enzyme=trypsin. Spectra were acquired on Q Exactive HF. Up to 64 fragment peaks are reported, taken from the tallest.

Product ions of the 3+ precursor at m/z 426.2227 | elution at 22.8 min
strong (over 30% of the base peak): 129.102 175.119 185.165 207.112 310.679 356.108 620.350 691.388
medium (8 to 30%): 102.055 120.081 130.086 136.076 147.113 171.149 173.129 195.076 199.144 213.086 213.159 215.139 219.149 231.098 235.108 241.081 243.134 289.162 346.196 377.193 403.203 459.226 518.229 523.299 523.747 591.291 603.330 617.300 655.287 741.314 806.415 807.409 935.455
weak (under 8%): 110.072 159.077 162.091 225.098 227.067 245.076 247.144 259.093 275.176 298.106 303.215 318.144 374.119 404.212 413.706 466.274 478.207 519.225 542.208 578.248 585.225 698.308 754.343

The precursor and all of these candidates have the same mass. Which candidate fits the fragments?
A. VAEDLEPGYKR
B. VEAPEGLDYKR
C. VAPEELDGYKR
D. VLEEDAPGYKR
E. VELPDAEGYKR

Answer: D, VLEEDAPGYKR.

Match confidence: very strong, 99%
Fragment assignments: 175.119 (y1), 303.215 (y2), 466.274 (y3), 523.299 (y4), 620.350 (y5), 310.679 (y5^2+), 691.388 (y6), 346.196 (y6^2+), 806.415 (y7), 935.455 (y8), 213.159 (b2), 603.330 (y5-NH3), 459.226 (y8-H2O^2+), 523.747 (y9-H2O^2+), 185.165 (a2), 215.139 (LE-CO internal), 227.067 (ED-H2O internal), 231.098 (EE-CO internal), 241.081 (EE-H2O internal), 243.134 (LE internal), 245.076 (ED internal), 259.093 (EE internal), 318.144 (PGY internal), 356.108 (EED-H2O internal), 374.119 (EED internal), 102.055 (immonium E), 136.076 (immonium Y)